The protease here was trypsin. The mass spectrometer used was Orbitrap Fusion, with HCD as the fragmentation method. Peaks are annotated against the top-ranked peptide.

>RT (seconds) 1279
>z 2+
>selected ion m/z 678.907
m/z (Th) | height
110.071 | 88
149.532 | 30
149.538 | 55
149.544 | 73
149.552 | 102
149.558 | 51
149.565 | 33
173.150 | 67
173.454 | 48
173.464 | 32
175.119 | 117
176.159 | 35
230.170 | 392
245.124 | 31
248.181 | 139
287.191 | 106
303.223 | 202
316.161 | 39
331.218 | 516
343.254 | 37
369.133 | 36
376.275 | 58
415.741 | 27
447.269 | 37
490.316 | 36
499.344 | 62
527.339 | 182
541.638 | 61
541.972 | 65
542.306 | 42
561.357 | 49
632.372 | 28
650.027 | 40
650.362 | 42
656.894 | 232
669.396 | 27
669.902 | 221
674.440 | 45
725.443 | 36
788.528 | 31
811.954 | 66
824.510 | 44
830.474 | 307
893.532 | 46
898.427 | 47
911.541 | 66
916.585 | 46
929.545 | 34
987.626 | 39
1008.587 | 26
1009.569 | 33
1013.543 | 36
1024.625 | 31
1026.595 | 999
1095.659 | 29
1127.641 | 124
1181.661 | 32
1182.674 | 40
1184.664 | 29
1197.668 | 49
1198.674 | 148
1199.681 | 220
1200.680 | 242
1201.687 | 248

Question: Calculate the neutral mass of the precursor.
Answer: Take the m/z, subtract 1.00728, multiply what remains by 2, and you get 1355.799 Da.

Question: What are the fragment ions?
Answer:
175.119,y1
230.170,cleaved tag
245.124,y2-NH3
303.223,a1
316.161,y3-NH3
331.218,b1
415.741,y8++
499.344,a3
527.339,b3
632.372,y6
669.902,precursor-H2O++
725.443,b5
824.510,b6
830.474,y8
893.532,b7-H2O
911.541,b7
929.545,y9
1008.587,y10-H2O
1009.569,y10-NH3
1024.625,b8
1026.595,y10
1095.659,b9

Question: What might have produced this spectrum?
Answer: [TMT6plex]-TPVPTVSLASR
Estimated confidence: near certain

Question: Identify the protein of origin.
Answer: IQ domain-containing protein K (IQCK, Q8N0W5), residues 27 to 37.

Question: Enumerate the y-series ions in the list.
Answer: y1, y6, y8, y9 and y10.